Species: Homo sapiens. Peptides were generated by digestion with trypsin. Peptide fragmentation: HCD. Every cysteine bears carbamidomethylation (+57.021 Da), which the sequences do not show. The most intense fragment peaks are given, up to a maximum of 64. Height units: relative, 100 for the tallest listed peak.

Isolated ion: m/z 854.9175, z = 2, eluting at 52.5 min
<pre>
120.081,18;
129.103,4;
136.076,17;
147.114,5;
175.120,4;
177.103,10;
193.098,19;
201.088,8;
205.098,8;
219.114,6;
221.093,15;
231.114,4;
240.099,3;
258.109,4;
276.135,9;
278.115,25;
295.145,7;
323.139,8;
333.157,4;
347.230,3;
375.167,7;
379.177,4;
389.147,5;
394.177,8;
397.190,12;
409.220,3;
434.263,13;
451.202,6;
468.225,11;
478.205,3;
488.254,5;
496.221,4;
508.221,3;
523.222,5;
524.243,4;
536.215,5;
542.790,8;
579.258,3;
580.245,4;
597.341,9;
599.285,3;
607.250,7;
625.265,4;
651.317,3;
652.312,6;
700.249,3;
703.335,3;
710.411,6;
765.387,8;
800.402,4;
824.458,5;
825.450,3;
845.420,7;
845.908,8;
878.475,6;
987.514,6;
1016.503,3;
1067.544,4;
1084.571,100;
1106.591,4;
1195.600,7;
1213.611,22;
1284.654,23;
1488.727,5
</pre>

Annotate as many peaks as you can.
| m/z | ion |
|---|---|
| 147.114 | y1 |
| 347.230 | y3 |
| 434.263 | y4 |
| 710.411 | y6 |
| 824.458 | y7 |
| 987.514 | y8 |
| 1084.571 | y9 |
| 542.790 | y9 2+ |
| 1213.611 | y10 |
| 1284.654 | y11 |
| 221.093 | b2 |
| 278.115 | b3 |
| 496.221 | b5 |
| 625.265 | b6 |
| 129.103 | y1-H2O |
| 1067.544 | y9-NH3 |
| 1195.600 | y10-H2O |
| 607.250 | b6-H2O |
| 193.098 | a2 |
| 468.225 | a5 |
| 845.908 | precursor-H2O 2+ |
| 177.103 | internal-GF-CO |
| 201.088 | internal-AE |
| 205.098 | internal-GF |
| 219.114 | internal-FA |
| 276.135 | internal-GFA |
| 375.167 | internal-PYN |
| 488.254 | internal-PYNL |
| 651.317 | internal-PYNLY |
| 120.081 | imm. F |
| 136.076 | imm. Y |

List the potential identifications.
GYGFAEPYNLYSSLK (firm)